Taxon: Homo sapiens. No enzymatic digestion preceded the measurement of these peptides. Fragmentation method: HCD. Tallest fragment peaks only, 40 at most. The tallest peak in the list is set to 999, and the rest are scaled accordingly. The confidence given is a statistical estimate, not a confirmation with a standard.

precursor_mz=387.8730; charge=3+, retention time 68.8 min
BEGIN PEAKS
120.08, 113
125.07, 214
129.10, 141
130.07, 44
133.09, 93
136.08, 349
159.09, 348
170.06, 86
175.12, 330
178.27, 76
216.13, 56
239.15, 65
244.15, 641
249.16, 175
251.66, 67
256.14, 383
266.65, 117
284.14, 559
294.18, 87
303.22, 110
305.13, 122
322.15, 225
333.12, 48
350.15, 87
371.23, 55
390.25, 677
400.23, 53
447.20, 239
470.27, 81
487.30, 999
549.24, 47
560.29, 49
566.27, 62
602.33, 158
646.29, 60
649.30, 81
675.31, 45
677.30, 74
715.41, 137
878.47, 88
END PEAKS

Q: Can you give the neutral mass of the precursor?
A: 1160.597 Da, the result of (m/z minus 1.00728) times 3.

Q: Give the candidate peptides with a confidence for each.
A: PWYIDPSKR
Confidence: near certain

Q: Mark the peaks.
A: y4 = 487.30, y3 = 390.25, y4 2+ = 244.15, b2 = 284.14, a2 = 256.14, immonium Y = 136.08, immonium W = 159.09, y1 = 175.12, b3 = 447.20, internal WY-CO = 322.15, y5 = 602.33, y6 = 715.41, y2 = 303.22, y7 = 878.47, internal WY = 350.15, y4-NH3 = 470.27, internal SK = 216.13, b4 = 560.29, b5 = 675.31